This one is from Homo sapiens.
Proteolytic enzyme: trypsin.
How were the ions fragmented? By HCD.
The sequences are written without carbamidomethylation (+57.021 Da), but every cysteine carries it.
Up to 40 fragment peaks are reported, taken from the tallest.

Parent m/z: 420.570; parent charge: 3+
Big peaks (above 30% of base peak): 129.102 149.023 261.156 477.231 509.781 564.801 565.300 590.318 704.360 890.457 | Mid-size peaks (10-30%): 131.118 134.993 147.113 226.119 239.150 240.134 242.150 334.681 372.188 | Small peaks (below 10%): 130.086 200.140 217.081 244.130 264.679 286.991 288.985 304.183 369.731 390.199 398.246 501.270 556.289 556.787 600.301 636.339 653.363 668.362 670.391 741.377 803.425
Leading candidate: LQKSVNLSENK (99%)
Modified residues: none; Chemical formula: C53H94N16O19; Share of listed intensity explained: 70%; Protein match: Trafficking protein particle complex subunit 8 (TRAPPC8, Q9Y2L5); Location: 1134-1144; Precursor neutral mass: 1258.688 Da
Fragment ions: y1-H2O = 129.102, y1-NH3 = 130.086, y1 = 147.113, internal SE = 217.081, b2 = 242.150, y2-NH3 = 244.130, y2 = 261.156, y3-H2O = 372.188, y3 = 390.199, y4 = 477.231, y9-NH3^2 = 501.270, y9^2 = 509.781, y10-H2O^2 = 564.801, y10-NH3^2 = 565.300, y5 = 590.318, b6-NH3 = 653.363, b6 = 670.391, y6 = 704.360, y7 = 803.425, y8 = 890.457